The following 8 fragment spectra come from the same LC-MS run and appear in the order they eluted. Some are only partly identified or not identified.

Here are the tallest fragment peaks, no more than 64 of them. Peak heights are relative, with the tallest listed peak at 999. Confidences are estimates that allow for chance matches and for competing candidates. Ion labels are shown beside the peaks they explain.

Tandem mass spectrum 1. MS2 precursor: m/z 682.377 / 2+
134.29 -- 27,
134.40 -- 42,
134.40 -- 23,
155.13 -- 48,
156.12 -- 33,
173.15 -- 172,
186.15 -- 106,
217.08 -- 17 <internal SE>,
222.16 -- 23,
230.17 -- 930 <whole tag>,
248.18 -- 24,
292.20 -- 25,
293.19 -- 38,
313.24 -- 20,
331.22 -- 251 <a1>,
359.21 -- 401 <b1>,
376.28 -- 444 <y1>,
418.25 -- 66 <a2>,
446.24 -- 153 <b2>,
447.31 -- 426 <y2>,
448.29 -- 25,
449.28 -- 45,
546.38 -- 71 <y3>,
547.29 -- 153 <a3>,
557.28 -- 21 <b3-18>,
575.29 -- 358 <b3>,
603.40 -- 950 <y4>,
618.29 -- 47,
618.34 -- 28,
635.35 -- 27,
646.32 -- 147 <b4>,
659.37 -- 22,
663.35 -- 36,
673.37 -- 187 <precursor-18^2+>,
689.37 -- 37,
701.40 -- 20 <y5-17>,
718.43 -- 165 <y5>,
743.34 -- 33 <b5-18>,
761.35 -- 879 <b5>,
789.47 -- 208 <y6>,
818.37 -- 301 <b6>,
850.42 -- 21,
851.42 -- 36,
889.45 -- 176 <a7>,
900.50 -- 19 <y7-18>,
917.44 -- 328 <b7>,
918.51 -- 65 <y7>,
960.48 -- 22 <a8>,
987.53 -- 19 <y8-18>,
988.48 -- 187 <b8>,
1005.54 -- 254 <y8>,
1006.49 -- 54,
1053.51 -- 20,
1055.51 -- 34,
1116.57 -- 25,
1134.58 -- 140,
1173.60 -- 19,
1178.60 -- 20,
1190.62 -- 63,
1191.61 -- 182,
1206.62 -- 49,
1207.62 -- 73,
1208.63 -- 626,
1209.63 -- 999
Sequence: (tmt)-ESEAN(deam)GVAK(tmt)
Confidence: secure, 99%
Other possibilities: -

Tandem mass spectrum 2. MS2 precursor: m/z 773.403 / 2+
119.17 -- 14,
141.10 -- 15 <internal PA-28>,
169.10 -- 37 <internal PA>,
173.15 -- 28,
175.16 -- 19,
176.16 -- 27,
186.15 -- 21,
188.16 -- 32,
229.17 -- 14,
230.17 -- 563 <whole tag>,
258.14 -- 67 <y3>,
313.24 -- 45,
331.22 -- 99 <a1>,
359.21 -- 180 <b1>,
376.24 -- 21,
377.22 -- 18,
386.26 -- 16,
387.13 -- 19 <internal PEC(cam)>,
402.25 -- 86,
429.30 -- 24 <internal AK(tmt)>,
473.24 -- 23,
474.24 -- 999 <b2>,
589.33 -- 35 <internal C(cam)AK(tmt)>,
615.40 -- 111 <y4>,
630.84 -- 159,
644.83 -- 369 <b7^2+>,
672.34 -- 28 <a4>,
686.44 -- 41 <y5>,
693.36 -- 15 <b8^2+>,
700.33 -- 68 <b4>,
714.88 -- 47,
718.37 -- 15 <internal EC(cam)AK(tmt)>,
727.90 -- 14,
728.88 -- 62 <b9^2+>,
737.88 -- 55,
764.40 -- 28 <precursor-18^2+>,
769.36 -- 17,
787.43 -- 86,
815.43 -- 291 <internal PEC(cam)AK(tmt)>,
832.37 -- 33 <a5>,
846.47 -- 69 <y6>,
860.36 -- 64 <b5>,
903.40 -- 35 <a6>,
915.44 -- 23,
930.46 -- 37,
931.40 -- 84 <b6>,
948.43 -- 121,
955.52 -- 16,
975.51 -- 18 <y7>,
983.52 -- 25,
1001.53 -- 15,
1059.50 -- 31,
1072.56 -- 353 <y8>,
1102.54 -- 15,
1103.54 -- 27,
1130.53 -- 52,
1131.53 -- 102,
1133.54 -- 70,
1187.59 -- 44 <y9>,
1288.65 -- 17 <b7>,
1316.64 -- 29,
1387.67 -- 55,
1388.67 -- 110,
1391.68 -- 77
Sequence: (tmt)-EDPEC(cam)AK(tmt)PAA
Confidence: secure, 99%
Other possibilities: -
From protein: Complement C3 (C3, P01026) | Protein positions: 657-666 | Species: Rattus norvegicus

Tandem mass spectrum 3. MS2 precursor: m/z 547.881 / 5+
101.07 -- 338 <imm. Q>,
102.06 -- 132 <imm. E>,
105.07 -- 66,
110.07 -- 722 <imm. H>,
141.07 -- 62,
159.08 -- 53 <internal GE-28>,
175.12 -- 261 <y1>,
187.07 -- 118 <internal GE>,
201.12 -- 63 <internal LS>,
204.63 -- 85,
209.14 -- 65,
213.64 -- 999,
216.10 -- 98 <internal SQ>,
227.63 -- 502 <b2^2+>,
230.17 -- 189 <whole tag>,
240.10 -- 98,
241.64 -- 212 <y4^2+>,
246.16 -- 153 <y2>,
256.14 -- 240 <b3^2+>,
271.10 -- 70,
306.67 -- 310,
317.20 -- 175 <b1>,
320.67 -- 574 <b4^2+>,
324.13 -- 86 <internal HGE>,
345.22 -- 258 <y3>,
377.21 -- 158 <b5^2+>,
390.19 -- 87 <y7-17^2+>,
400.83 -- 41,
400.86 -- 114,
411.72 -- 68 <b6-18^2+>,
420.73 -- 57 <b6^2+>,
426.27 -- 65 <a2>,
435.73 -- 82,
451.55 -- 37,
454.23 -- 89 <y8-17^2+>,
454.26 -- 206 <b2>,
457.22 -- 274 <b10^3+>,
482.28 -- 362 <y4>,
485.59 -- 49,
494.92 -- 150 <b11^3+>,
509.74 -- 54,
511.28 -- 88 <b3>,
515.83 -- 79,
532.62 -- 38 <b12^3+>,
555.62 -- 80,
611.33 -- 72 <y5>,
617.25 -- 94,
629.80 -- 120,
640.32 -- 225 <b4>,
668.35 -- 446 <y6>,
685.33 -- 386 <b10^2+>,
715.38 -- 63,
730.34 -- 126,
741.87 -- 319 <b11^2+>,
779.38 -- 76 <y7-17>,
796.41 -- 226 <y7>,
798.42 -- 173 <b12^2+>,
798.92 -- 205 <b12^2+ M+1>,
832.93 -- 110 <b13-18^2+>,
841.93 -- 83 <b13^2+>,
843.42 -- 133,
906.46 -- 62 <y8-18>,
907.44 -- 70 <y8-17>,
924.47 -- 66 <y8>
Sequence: (tmt)-SHGELSEERDILSQQQGEHVAR as its M+1 isotope
Confidence: secure, 99%
Other possibilities: -
From protein: Calcium-binding and coiled-coil domain-containing protein 1 (Calcoco1, Q66HR5) | Protein positions: 208-229 | Species: Rattus norvegicus

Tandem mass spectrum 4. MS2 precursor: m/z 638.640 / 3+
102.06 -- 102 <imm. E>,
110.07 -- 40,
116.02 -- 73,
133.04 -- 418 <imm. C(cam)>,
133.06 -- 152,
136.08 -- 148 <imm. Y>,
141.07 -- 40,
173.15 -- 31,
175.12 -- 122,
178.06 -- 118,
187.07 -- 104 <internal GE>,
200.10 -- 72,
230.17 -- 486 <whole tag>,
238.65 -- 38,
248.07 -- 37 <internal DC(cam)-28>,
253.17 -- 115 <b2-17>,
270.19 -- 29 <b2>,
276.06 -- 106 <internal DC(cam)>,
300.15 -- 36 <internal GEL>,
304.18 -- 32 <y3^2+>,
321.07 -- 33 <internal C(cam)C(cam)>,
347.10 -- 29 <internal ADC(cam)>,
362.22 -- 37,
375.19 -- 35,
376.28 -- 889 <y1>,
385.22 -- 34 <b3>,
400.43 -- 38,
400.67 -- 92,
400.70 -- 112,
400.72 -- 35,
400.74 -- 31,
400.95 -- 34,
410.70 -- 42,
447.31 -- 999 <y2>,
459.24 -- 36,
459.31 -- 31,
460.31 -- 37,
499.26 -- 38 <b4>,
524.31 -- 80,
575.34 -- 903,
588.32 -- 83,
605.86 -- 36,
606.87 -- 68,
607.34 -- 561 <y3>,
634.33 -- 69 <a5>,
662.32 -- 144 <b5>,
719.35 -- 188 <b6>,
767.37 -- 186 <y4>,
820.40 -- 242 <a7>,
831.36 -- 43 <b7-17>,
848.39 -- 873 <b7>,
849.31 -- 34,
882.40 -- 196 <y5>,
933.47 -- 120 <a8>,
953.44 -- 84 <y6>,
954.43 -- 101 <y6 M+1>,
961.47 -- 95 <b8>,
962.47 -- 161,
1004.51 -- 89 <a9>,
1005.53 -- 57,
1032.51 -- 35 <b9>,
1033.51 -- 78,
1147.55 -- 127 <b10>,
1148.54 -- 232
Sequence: LRDNYGELADC(cam)C(cam)AK(tmt)
Confidence: secure, 99%
Other possibilities: -
From protein: Albumin (Alb, P02770) | Protein positions: 104-117 | Species: Rattus norvegicus

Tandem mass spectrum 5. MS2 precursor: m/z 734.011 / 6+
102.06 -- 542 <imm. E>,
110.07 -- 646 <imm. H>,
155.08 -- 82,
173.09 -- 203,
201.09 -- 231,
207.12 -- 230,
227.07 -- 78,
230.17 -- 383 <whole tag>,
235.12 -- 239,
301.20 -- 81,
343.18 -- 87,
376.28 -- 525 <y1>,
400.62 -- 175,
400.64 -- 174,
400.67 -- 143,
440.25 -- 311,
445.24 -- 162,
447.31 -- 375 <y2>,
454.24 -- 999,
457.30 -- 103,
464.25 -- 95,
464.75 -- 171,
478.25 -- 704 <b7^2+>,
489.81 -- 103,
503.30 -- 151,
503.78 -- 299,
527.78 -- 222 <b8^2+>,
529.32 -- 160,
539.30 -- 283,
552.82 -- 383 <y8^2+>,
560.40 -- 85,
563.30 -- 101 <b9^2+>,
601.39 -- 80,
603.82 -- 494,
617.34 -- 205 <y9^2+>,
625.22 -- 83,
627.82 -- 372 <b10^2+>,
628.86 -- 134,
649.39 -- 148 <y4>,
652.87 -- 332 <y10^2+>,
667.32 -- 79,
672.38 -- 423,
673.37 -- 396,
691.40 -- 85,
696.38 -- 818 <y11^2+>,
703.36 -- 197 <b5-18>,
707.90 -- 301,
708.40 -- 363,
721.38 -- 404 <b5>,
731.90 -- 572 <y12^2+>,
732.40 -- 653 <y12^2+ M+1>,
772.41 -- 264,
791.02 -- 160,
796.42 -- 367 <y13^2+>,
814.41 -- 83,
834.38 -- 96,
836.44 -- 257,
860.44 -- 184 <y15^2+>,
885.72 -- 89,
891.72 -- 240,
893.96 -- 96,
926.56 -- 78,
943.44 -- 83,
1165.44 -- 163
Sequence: (tmt)-TAMSTPHVAEP(ox)AENEHDEQDENGAEASAELRADAMAK(tmt) as its M+2 isotope
Confidence: uncertain, 50%
Other possibilities: (tmt)-TAMSTPHVAEPAENEH(ox)DEQDENGAEASAELRADAMAK(tmt) as its M+2 isotope (uncertain, 40%)
From protein: Moesin (Msn, O35763) | Protein positions: 465-501 | Species: Rattus norvegicus

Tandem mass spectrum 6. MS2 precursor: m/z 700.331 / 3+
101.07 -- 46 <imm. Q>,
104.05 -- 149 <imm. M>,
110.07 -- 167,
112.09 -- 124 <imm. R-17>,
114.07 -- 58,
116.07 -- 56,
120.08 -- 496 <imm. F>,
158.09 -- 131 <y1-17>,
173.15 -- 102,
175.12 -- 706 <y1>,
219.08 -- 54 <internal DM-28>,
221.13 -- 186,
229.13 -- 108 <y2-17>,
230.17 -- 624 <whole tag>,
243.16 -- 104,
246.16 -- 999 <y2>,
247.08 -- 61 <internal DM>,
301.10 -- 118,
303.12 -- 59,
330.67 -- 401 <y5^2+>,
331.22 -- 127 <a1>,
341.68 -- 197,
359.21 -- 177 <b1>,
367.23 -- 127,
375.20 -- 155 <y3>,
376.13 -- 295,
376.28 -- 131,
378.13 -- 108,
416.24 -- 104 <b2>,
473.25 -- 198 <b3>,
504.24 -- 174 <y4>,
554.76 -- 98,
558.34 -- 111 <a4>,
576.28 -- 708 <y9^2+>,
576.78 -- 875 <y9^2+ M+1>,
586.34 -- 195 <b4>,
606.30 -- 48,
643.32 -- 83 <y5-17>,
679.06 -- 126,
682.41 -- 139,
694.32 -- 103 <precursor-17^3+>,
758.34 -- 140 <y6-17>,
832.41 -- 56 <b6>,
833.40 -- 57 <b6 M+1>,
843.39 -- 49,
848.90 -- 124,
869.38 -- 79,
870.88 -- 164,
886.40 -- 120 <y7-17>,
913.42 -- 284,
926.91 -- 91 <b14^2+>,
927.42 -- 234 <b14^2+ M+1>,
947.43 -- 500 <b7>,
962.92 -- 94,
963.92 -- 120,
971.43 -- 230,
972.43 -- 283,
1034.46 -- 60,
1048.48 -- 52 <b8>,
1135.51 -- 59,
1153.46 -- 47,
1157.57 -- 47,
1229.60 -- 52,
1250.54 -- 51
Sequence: (tmt)-EGGIDMDTFQDREEAR as its M+1 isotope
Confidence: secure, 98%
Other possibilities: -
From protein: General transcription factor IIE subunit 1 (Gtf2e1, A6IR94) | Protein positions: 297-312 | Species: Rattus norvegicus

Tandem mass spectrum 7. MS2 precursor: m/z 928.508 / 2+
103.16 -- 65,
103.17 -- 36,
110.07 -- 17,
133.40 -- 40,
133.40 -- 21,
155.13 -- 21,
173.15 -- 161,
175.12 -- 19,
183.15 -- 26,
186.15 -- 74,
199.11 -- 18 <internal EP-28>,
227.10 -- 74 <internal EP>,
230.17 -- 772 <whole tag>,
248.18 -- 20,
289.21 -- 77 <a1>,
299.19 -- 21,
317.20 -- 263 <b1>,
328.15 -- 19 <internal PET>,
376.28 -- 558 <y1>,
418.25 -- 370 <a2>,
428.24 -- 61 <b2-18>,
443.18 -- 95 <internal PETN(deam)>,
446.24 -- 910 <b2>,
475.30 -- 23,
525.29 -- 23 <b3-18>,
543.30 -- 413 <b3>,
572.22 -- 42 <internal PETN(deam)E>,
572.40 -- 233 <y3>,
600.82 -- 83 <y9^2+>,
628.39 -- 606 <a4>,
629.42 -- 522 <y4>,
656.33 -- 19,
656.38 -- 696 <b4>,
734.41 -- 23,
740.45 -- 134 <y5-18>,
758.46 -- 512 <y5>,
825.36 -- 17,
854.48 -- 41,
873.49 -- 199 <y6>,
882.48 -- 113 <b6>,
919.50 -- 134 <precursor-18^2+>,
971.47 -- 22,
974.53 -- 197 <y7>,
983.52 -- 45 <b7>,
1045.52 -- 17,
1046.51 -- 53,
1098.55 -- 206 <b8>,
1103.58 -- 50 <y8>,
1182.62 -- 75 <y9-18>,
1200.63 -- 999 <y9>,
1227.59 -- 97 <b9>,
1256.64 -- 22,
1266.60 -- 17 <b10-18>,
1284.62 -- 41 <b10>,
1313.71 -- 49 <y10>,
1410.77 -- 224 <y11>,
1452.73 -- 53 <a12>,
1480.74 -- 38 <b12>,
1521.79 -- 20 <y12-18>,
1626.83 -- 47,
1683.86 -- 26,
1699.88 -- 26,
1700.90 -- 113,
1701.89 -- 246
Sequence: (tmt)-SEPIPETN(deam)EGPVK(tmt)
Confidence: secure, 99%
Other possibilities: -
From protein: Protein disulfide-isomerase A3 (Pdia3, P11598) | Protein positions: 367-379 | Species: Rattus norvegicus

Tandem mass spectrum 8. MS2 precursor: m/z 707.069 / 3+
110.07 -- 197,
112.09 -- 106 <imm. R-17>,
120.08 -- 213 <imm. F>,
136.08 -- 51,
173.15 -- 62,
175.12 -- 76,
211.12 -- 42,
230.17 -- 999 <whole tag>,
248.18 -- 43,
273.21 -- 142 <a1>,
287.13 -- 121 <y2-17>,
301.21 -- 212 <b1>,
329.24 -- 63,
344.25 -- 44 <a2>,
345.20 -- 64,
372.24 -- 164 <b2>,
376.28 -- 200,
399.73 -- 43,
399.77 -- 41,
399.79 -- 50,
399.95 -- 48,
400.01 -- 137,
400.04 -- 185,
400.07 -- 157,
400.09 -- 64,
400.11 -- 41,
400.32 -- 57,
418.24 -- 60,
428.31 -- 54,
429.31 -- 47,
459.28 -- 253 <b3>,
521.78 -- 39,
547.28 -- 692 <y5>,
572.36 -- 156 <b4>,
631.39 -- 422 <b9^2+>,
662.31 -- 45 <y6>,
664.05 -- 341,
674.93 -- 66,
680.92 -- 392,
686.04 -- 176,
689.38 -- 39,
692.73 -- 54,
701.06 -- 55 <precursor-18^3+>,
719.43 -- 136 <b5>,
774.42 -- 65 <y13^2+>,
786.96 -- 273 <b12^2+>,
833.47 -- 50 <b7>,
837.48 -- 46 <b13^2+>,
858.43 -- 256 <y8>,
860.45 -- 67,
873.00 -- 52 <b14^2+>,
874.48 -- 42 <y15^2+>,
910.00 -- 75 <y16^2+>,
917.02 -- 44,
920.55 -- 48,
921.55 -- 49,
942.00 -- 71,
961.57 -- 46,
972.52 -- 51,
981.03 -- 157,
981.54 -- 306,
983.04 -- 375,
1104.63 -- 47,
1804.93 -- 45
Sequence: (tmt)-AASIFGGAK(tmt)PVDTAARE
Confidence: secure, 99%
Other possibilities: -
From protein: Eukaryotic translation initiation factor 4B (Eif4b, Q5RKG9) | Protein positions: 357-373 | Species: Rattus norvegicus

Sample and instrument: The origin of the sample is Rattus norvegicus. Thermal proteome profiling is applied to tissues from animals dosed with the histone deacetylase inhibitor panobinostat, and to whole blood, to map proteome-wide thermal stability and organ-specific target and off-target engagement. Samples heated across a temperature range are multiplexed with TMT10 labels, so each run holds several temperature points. Protein cleavage by trypsin. MS/MS on Q Exactive, fragmentation by HCD.